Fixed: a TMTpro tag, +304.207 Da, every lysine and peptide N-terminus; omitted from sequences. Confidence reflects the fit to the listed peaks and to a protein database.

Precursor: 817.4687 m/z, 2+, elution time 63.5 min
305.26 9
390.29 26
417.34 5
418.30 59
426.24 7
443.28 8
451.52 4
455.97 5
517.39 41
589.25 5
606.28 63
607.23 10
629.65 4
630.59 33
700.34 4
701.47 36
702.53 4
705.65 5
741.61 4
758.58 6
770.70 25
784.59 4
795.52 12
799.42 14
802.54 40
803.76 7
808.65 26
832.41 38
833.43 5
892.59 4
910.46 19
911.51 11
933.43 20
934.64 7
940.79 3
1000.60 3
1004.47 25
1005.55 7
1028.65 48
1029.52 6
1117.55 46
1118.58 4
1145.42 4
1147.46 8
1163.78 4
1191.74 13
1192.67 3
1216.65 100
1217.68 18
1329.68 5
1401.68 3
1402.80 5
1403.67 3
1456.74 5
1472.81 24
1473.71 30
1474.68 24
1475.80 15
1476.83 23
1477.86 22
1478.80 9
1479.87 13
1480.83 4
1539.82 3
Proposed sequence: IVLATPEYPNGR 0.99
PTMs: only the fixed ones | Formula: C68[13C]7H121N17[15N]2O21 | Calculated mass: 1632.9160 Da | Share of listed intensity explained: 68% | Bonds covered: 8 of 11 | From protein: Acetyl-CoA carboxylase, isoform A (Acc, A1Z784) | Position in protein: 1795-1806 | Taxon: Drosophila melanogaster | Observed mass: 1632.923 Da | Order not fixed by the main ion series: P6-E7, P9-N10, G11-R12
Assigned peaks: 1216.65 y11 | 606.28 y5 | 418.30 b1 | 1028.65 b7 | 1117.55 y10 | 517.39 b2 | 802.54 b5 | 832.41 y7 | 701.47 b4 | 630.59 b3 | 808.65 precursor-H2O++ | 390.29 a1 | 1004.47 y9 | 933.43 y8 | 1217.68 y11 isotope | 1191.74 b8 | 607.23 y5 isotope | 443.28 y4 | 1005.55 y9 isotope | 426.24 y4-NH3 | 1029.52 b7 isotope | 833.43 y7 isotope | 1402.80 b10 | 589.25 y5-NH3 | 1163.78 a8 | 784.59 b5-H2O | 702.53 b4 isotope | 1118.58 y10 isotope | 1403.67 b10 isotope | 1000.60 a7 | 1192.67 b8 isotope

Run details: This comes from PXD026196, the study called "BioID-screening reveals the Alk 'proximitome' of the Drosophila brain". In terms of species, the sample is from Drosophila melanogaster. Conditions of this sample: material: larval brain; extract: streptavidin pull-down of biotinylated proteins. The digestion used trypsin. The spectra come from Orbitrap Fusion Lumos, and fragmentation was by CID. Fragment tolerance: 0.5 m/z.